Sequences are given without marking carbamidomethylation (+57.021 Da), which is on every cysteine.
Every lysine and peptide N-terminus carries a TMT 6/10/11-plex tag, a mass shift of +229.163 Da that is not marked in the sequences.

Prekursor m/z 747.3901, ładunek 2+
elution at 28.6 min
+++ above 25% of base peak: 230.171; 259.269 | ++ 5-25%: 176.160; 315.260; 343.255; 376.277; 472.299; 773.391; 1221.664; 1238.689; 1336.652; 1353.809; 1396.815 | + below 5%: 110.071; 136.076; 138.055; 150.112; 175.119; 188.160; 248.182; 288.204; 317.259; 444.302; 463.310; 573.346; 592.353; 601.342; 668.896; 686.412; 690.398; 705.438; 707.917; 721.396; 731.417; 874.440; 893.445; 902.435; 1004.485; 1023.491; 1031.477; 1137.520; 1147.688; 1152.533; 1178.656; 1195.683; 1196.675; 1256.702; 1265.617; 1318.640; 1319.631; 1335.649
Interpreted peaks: 230.171 tag ion, 315.260 a1, 343.255 b1, 376.277 y1, 444.302 a2, 463.310 y2, 472.299 b2, 573.346 a3, 592.353 y3, 601.342 b3, 721.396 y4, 773.391 b5, 874.440 a6, 893.445 y6, 902.435 b6, 1004.485 y7-H2O, 1031.477 b7
Possible sequences:
1. IEEGDEESK (confidence 99%)
Mods: only the fixed ones
Calculated mass: 1492.7663 Da
Precursor mass error: -0.4 ppm
Intensity explained: 31%
Bonds covered: 7 of 8
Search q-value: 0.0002
Protein's organism: Bacillus subtilis
Precursor neutral mass: 1492.766 Da

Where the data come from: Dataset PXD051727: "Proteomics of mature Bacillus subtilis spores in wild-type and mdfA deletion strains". The analysed material came from Bacillus subtilis PY79. Experimental condition: strain: PY79; material: mature spores; extract: high pH reversed-phase peptide fraction; fraction: 1. Enzymatic digestion was performed using trypsin. Instrument of acquisition: Orbitrap Fusion.